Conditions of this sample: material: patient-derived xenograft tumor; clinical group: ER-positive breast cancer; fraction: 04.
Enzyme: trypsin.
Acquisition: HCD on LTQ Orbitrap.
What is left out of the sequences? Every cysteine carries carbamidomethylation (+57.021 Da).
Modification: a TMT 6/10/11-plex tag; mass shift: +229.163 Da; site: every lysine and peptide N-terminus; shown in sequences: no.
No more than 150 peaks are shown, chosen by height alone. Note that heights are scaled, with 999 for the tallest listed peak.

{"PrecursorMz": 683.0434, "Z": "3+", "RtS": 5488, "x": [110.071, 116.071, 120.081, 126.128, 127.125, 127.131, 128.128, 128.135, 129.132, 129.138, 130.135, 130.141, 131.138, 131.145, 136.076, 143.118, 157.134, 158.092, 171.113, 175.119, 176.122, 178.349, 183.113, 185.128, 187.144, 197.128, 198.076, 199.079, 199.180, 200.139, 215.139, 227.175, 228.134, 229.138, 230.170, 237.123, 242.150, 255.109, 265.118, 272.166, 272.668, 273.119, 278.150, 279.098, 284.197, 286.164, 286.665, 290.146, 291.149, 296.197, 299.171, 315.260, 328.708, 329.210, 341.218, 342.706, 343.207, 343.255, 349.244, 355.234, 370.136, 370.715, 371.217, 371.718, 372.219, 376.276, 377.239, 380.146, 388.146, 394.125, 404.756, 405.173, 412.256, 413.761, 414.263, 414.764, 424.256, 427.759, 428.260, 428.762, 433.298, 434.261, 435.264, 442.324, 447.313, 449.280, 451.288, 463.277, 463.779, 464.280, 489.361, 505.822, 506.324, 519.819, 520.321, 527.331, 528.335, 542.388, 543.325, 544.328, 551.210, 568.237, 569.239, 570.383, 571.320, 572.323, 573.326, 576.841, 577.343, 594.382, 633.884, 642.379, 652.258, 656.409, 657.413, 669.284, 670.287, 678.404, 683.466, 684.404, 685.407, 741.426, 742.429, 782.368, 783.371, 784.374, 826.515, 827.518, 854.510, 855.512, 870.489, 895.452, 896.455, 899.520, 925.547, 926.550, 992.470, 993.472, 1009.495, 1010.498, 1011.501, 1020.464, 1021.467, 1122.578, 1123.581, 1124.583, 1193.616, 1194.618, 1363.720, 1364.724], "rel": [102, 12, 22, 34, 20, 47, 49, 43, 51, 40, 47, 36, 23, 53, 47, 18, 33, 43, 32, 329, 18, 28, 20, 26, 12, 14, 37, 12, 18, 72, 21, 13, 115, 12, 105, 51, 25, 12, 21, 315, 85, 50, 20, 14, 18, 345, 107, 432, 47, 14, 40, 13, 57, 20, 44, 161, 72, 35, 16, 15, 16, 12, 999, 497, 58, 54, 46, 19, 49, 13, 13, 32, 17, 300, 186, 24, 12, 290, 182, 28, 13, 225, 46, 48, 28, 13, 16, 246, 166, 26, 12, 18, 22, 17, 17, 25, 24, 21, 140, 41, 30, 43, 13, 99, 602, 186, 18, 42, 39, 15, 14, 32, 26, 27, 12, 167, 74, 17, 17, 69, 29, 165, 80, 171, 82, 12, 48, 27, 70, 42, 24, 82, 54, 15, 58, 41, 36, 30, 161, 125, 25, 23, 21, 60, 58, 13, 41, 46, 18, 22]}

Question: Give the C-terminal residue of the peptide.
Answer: Arginine (R).

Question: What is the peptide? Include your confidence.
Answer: FGHLGLAINLITYDDR
P(correct): 99%

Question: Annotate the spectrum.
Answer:
imm H: 110.071
imm F: 120.081
reporter: 126.128
reporter: 127.125
reporter: 127.131
reporter: 128.128
reporter: 128.135
reporter: 129.132
reporter: 129.138
reporter: 130.135
reporter: 130.141
reporter: 131.138
reporter: 131.145
imm Y: 136.076
int LG-CO: 143.118
int LA-CO: 157.134
y1-NH3: 158.092
int LG: 171.113
y1: 175.119
y1 13C: 176.122
int LA: 185.128
int IT-CO: 187.144
int IT-H2O: 197.128
int LI-CO: 199.180
int IN-CO: 200.139
int IT: 215.139
int LI: 227.175
int IN: 228.134
int IN 13C: 229.138
tag ion: 230.170
int TY-CO: 237.123
int GLA: 242.150
int TY: 265.118
y2-NH3: 273.119
int YD: 279.098
int LGL: 284.197
b3^2+: 286.164
b3^2+ 13C: 286.665
y2: 290.146
y2 13C: 291.149
int AIN: 299.171
int INL: 341.218
b4^2+: 342.706
b4^2+ 13C: 343.207
a1: 349.244
int LGLA: 355.234
b5^2+: 371.217
b5^2+ 13C: 371.718
b5^2+ 13C2: 372.219
b1: 377.239
int TYD: 380.146
y3-NH3: 388.146
int YDD: 394.125
y3: 405.173
int LAIN: 412.256
b6^2+: 427.759
b6^2+ 13C: 428.260
b6^2+ 13C2: 428.762
b2: 434.261
b2 13C: 435.264
b7^2+: 463.277
b7^2+ 13C: 463.779
b7^2+ 13C2: 464.280
b8^2+: 519.819
b8^2+ 13C: 520.321
a3: 543.325
a3 13C: 544.328
y4-NH3: 551.210
y4: 568.237
y4 13C: 569.239
b3: 571.320
b3 13C: 572.323
b3 13C2: 573.326
b9^2+: 576.841
b9^2+ 13C: 577.343
y5-NH3: 652.258
y5: 669.284
y5 13C: 670.287
b5: 741.426
b5 13C: 742.429
y6: 782.368
y6 13C: 783.371
y6 13C2: 784.374
a6: 826.515
a6 13C: 827.518
b6: 854.510
b6 13C: 855.512
b14-H2O^2+: 870.489
y7: 895.452
y7 13C: 896.455
b7: 925.547
b7 13C: 926.550
y8-NH3: 992.470
y8-NH3 13C: 993.472
y8: 1009.495
y8 13C: 1010.498
y8 13C2: 1011.501
y9: 1122.578
y9 13C: 1123.581
y9 13C2: 1124.583
y10: 1193.616
y10 13C: 1194.618
y12: 1363.720
y12 13C: 1364.724

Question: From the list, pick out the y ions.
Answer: y1, y2, y3, y4, y5, y6, y7, y8, y9, y10 and y12.

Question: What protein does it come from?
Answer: Probable ATP-dependent RNA helicase DDX6 (DDX6, P26196, Homo sapiens), residues 428 to 443 (not unique: other genes encoding it, 1).